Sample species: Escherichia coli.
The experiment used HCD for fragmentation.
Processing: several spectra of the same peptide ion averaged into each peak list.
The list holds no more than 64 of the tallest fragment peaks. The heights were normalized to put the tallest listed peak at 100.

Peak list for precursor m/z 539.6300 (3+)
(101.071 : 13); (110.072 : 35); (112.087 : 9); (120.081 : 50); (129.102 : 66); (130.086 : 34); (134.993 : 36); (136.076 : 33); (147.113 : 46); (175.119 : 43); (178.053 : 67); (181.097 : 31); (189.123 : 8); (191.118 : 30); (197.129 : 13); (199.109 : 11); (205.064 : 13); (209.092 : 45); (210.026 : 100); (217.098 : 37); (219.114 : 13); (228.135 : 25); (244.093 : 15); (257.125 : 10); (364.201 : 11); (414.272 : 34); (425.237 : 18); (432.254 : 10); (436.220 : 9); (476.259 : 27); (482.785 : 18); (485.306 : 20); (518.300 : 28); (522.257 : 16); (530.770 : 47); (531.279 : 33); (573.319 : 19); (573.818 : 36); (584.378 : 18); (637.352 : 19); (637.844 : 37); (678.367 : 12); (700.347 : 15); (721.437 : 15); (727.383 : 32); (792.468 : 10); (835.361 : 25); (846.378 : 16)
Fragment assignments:
ion	m/z
y1 +K	147.11
y4 +PGL	414.27
y5 +A	485.31
y6 +V	584.38
y7 +H	721.44
y8 +A	792.47
y9^2 +A	432.25
y10^2 +T	482.79
y11^2 +A	518.30
y1-H2O	129.10
y1-NH3	130.09
y12-H2O^2	573.32
y12-NH3^2	573.82
y13-H2O^2	637.35
y13-NH3^2	637.84
b2-H2O	209.09
b4-H2O	436.22
b15-NH3^2	727.38
a2	199.11
immonium Q	101.07
immonium H	110.07
Proposed peptide: EPVQQATAAHVAPGLK
Estimated probability: 0.99
Share of listed intensity explained: 42%
Backbone bonds with an ion: 9 of 15
From protein: Uncharacterized protein YdbJ (ydbJ, P0ACW2)
Position in protein: 20-35
Order not shown by the fragments: E1-Q5, P13-L15